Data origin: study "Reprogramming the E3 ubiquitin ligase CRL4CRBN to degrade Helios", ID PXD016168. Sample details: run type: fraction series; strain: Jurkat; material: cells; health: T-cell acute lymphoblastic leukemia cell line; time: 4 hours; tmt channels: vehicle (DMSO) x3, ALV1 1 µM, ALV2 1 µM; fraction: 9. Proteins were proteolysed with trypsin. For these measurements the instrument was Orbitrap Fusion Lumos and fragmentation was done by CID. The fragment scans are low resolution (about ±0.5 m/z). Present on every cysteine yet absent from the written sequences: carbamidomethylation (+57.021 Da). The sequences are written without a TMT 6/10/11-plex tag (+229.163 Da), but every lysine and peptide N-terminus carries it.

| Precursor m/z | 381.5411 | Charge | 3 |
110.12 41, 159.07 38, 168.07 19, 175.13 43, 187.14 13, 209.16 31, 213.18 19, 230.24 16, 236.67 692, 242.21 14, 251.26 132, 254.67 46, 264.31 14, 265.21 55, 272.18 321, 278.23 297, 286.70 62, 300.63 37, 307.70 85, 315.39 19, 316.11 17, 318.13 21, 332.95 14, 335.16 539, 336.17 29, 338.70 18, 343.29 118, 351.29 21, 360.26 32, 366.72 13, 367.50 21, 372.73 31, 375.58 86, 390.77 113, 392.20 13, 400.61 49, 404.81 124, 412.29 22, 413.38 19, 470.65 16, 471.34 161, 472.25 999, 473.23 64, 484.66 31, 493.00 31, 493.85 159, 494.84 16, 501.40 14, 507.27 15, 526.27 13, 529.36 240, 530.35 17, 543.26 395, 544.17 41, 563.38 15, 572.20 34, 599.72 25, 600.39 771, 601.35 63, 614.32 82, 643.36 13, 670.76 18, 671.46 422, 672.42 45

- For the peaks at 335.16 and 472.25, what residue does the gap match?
  Delta = 137.09; match: histidine (H) (residue mass 137.06).

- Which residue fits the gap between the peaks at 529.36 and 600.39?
  The residue mass of alanine (A) is 71.04, which matches the gap of 71.03.

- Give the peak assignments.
  imm. H 110.12
imm. W 159.07
y1 175.13
y3^2+ 236.67
y4^2+ 272.18
y5^2+ 307.70
y2-NH3 318.13
y2 335.16
b1 343.29
precursor-H2O^3+ 375.58
b5^2+ 404.81
y3 472.25
y3 isotope 473.23
b2 529.36
b2 isotope 530.35
y4 543.26
y4 isotope 544.17
b3 600.39
b3 isotope 601.35
y5 614.32
b4 671.46
b4 isotope 672.42

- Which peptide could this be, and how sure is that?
  1. LWAAHCR (0.99)

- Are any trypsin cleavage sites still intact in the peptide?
  Zero missed sites.

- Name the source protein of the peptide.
  Histone-lysine N-methyltransferase EZH1 (EZH1, Q92800), residues 499 to 505; number of other genes with the same peptide: 1.

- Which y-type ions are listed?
  y1, y2, y3, y4 and y5.

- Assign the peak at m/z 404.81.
  For m/z 404.81, the assignment is b5^2+: the first 5 residues (LWAAH), charge 2+.